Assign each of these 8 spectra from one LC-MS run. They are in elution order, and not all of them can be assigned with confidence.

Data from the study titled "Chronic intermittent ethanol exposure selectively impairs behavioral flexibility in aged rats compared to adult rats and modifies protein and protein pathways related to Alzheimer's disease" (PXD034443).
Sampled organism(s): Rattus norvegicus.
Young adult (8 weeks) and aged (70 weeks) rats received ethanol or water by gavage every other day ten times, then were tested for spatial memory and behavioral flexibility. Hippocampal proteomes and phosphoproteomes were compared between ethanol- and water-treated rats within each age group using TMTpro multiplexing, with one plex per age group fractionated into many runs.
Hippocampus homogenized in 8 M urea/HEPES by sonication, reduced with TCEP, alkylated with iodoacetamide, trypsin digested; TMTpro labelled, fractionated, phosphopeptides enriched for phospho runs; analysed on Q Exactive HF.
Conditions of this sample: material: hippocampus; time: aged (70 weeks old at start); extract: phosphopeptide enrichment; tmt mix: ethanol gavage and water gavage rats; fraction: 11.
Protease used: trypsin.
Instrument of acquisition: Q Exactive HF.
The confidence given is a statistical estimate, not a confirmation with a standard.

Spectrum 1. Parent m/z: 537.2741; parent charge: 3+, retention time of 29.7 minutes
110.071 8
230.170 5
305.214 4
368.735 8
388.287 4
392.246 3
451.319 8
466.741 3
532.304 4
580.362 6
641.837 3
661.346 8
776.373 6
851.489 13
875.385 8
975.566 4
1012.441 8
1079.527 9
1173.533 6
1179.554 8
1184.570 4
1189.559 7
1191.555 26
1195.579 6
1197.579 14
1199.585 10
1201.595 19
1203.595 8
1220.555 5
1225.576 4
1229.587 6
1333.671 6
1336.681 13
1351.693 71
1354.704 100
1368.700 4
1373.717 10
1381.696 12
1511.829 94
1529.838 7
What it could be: {"(tmtpro)-SAS(ph)EDREK(tmtpro)": 0.80, "(tmtpro)-S(ph)ASEDREK(tmtpro)": 0.10}
Matched peaks (first sequence): y1 at 451.319, y2 at 580.362, y3^2 at 368.735, y4 at 851.489, b1 at 392.246, b3-98 at 532.304, b4-98 at 661.346, b5-98 at 776.373, b6-18 at 1012.441, b6-98^2 at 466.741, whole tag at 305.214

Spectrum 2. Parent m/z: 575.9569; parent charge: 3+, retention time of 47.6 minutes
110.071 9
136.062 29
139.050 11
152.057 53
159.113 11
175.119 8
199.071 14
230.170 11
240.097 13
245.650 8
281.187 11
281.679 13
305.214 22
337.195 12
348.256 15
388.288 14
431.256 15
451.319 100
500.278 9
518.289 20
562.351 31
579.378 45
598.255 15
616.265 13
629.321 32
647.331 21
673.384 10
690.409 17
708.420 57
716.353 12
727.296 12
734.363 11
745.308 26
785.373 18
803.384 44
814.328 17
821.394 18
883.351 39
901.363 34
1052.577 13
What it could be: {"(tmtpro)-S(ph)GSESSVEQK(tmtpro)": 0.98}
Modified residues: a TMTpro tag on the N-terminus, phosphorylation on S1 and a TMTpro tag on K10; Precursor error: +0.6 ppm; Explained intensity: 55%; Bonds covered: 5 of 9
Matched peaks: y1 at 451.319, y2 at 579.378, y3 at 708.420, b3 at 616.265, b4 at 745.308, y2-17 at 562.351, y2-17^2 at 281.679, y3-18 at 690.409, b2-98 at 431.256, b3-98 at 518.289, b3-18 at 598.255, b4-98 at 647.331, b4-18 at 727.296, b5-98 at 734.363, b5-18 at 814.328, b6-98 at 821.394, b6-18 at 901.363, whole tag at 305.214

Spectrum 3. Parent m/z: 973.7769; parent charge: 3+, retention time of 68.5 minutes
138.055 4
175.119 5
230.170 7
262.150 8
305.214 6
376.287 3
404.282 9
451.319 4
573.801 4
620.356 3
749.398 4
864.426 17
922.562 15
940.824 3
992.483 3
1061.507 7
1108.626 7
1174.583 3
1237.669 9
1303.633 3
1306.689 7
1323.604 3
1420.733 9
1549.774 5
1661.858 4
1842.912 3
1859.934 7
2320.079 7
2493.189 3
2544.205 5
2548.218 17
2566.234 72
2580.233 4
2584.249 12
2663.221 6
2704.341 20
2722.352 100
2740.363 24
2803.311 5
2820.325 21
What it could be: {"(tmtpro)-VSEEDQS(ph)LENS(ph)EADVK(tmtpro)ESR": 0.99}
Modified residues: a TMTpro tag on the N-terminus, phosphorylation on S7, phosphorylation on S11 and a TMTpro tag on K16; Precursor error: +0.3 ppm; Explained intensity: 27%; Bonds covered: 10 of 18
Matched peaks: y1 at 175.119, y2 at 262.150, y5 at 922.562, y7 at 1108.626, y8 at 1237.669, b1 at 404.282, b3 at 620.356, b4 at 749.398, b5 at 864.426, b6 at 992.483, y9-98 at 1306.689, y10-98 at 1420.733, y11-98 at 1549.774, b7-98 at 1061.507, b8-98 at 1174.583, b9-98 at 1303.633, a1 at 376.287, whole tag at 305.214

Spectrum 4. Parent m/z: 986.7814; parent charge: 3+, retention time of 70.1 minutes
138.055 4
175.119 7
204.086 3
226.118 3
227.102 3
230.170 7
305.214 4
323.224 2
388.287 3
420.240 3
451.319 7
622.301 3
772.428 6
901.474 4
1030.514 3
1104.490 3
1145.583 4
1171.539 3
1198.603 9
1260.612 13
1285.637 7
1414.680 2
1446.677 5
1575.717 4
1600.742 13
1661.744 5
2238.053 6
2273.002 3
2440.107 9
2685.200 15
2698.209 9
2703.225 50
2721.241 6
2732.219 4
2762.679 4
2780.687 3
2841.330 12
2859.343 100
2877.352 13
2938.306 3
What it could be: {"(tmtpro)-DSDRVAQS(ph)DGEESPAEEGQLLGER": 0.85}
Modified residues: a TMTpro tag on the N-terminus and phosphorylation on S8; Precursor error: +0.4 ppm; Explained intensity: 23%; Bonds covered: 10 of 23
Matched peaks: y1 at 175.119, y7 at 772.428, y8 at 901.474, y9 at 1030.514, y11 at 1198.603, y12 at 1285.637, y13 at 1414.680, y15 at 1600.742, b1 at 420.240, b3 at 622.301, b8-98 at 1145.583, b9-98 at 1260.612, b11-98 at 1446.677, b12-98 at 1575.717, whole tag at 305.214

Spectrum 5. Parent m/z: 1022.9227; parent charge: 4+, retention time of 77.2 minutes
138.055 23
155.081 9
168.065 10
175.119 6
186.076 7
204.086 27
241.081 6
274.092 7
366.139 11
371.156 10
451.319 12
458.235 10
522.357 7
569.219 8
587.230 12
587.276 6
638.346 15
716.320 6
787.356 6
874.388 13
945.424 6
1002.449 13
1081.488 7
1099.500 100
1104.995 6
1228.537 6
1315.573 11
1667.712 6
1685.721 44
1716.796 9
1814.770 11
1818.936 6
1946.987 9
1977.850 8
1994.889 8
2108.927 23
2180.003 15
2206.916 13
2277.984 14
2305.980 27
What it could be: {"(tmtpro)-AFDGGEGNRGS(ph)NAS(ph)QYDNVPGSESEPGASAEEGPER": 0.80, "(tmtpro)-AFDGGEGNRGSNAS(ph)QY(ph)DNVPGSESEPGASAEEGPER": 0.05, "(tmtpro)-AFDGGEGNRGS(ph)NASQY(ph)DNVPGSESEPGASAEEGPER": 0.05}
Matched peaks (first sequence): y1 at 175.119, y4 at 458.235, y5 at 587.276, y6 at 716.320, y7 at 787.356, y8 at 874.388, y9 at 945.424, y10 at 1002.449, y11 at 1099.500, y12 at 1228.537, y13 at 1315.573, y17 at 1685.721, b3 at 638.346, y11-18 at 1081.488, y17-18 at 1667.712, b15-98 at 1814.770, b16-98 at 1977.850, b18-98 at 2206.916, b19-98 at 2305.980, internal PG at 155.081, internal PGSE at 371.156, internal PGSESE at 587.230

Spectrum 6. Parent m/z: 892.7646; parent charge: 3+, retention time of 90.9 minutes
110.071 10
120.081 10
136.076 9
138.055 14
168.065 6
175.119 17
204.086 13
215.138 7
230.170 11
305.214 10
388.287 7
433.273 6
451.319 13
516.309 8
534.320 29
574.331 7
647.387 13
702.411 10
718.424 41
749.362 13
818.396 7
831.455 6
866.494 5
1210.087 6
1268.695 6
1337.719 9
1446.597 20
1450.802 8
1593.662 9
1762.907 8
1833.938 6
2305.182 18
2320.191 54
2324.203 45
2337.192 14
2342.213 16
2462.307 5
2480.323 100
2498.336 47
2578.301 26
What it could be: {"(tmtpro)-AEEDSK(tmtpro)S(ph)IQS(ph)DAPVYLR": 0.75, "(tmtpro)-AEEDS(ph)K(tmtpro)SIQS(ph)DAPVYLR": 0.15}
Matched peaks (first sequence): y1 at 175.119, y5 at 647.387, y6 at 718.424, b4 at 749.362, b6 at 1268.695, b7-98 at 1337.719, b8-98 at 1450.802, immonium Y at 136.076, whole tag at 305.214

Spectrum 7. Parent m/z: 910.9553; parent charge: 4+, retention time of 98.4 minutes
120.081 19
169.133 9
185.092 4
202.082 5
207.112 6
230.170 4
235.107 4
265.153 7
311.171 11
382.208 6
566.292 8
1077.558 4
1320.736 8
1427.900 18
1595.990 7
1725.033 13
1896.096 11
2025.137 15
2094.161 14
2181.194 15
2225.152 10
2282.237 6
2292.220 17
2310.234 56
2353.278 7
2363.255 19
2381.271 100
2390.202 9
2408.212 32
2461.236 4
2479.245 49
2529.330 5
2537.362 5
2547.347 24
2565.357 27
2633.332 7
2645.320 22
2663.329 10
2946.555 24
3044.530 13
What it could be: {"(tmtpro)-K(tmtpro)EK(tmtpro)EPAEGNES(ph)SEAPSPVNAMNSFV": 0.80, "(tmtpro)-K(tmtpro)EK(tmtpro)EPAEGNESS(ph)EAPSPVNAMNSFV": 0.15}
Matched peaks (first sequence): y2 at 265.153, b4 at 1427.900, b6 at 1595.990, b7 at 1725.033, b9 at 1896.096, b10 at 2025.137, b13 at 2408.212, b14 at 2479.245, b16 at 2663.329, b20 at 3044.530, b11-98 at 2094.161, b12-98 at 2181.194, b13-98 at 2310.234, b13-18 at 2390.202, b14-98 at 2381.271, b14-18 at 2461.236, b16-98 at 2565.357, b16-18 at 2645.320, b20-98 at 2946.555, internal PS at 185.092, internal NS at 202.082, internal SF-28 at 207.112, internal SF at 235.107, internal PVN at 311.171, internal PVNA at 382.208, internal PSPVNA at 566.292, immonium F at 120.081

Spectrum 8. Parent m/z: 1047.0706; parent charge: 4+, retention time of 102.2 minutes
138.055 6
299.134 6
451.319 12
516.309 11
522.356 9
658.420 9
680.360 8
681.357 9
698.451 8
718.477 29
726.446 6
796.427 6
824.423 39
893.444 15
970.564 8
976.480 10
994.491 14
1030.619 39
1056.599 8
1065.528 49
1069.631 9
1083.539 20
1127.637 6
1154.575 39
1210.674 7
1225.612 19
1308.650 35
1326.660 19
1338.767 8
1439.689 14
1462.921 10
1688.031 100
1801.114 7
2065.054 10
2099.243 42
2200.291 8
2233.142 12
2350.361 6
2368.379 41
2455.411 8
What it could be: {"(tmtpro)-AAS(ph)PLSTAAATMVSSSPATPSNIPQK(tmtpro)PSQPVAK(tmtpro)": 0.99}
Modified residues: a TMTpro tag on the N-terminus, phosphorylation on S3, a TMTpro tag on K26 and a TMTpro tag on K33; Precursor error: +3.8 ppm; Explained intensity: 88%; Bonds covered: 16 of 32
Matched peaks: y1 at 451.319, y2 at 522.356, y4 at 718.477, y7 at 1030.619, y8 at 1462.921, y10 at 1688.031, y11 at 1801.114, y14 at 2099.243, y15 at 2200.291, y17 at 2368.379, y18 at 2455.411, b5 at 824.423, b8 at 1083.539, b9 at 1154.575, b10 at 1225.612, b11 at 1326.660, y17-18 at 2350.361, b3-98 at 516.309, b5-98 at 726.446, b6-18 at 893.444, b7-18 at 994.491, b8-18 at 1065.528, b9-98 at 1056.599, b10-98 at 1127.637, b11-18 at 1308.650, b12-18 at 1439.689, a5 at 796.427, internal PSN at 299.134, internal PQK(tmtpro) at 658.420, internal PQK(tmtpro)PSQ at 970.564